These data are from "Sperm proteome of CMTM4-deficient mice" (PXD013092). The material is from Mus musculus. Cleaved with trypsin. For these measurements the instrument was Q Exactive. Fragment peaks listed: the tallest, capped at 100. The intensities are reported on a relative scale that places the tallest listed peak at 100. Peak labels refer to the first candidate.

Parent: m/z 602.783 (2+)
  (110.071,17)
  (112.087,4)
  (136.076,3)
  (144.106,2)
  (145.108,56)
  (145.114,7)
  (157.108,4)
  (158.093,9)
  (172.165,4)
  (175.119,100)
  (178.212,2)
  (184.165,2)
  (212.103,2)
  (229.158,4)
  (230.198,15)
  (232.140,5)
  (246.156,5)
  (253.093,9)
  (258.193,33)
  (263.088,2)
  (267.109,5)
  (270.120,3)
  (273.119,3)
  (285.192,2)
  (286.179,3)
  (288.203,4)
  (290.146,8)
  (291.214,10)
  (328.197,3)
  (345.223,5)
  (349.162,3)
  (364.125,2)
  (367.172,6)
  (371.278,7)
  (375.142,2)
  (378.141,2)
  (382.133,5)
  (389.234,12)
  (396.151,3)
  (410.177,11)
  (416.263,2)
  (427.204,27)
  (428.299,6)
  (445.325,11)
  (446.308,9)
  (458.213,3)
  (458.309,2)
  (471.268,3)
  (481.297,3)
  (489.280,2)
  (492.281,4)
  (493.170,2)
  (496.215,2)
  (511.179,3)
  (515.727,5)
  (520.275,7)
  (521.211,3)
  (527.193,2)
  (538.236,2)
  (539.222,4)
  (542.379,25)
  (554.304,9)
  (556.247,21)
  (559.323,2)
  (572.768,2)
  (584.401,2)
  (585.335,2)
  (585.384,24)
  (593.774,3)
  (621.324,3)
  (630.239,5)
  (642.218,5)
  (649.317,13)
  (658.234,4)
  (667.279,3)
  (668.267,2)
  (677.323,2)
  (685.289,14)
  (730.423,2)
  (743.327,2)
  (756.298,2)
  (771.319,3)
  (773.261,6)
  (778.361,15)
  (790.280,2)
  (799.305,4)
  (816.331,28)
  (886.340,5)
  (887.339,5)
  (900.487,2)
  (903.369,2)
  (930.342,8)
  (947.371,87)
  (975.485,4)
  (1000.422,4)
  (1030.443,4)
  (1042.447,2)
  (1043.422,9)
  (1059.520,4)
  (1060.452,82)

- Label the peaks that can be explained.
  - 175.12: y1
- 290.15: y2
- 427.20: y3
- 556.25: y4
- 685.29: y5
- 816.33: y6
- 947.37: y7
- 258.19: b1
- 389.23: b2
- 520.28: b3
- 649.32: b4
- 778.36: b5
- 458.21: b6++
- 1030.44: b7
- 515.73: b7++
- 157.11: y1-H2O
- 158.09: y1-NH3
- 273.12: y2-NH3
- 410.18: y3-NH3
- 538.24: y4-H2O
- 539.22: y4-NH3
- 667.28: y5-H2O
- 668.27: y5-NH3
- 799.31: y6-NH3
- 930.34: y7-NH3
- 230.20: a1
- 492.28: a3
- 621.32: a4
- 593.77: parent-H2O++
- 253.09: int HD
- 263.09: int MM
- 267.11: int EH
- 364.13: int EHD-H2O
- 378.14: int EEH-H2O
- 382.13: int EHD
- 396.15: int EEH
- 511.18: int EEHD
- 527.19: int MEEH
- 110.07: H immonium
- 112.09: R-NH3 immonium
- 145.11: intact tag

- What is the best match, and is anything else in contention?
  {"(itraq4)-IMMEEHDR": "99%"}

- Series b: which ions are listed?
  b1, b2, b3, b4, b5, b6 and b7.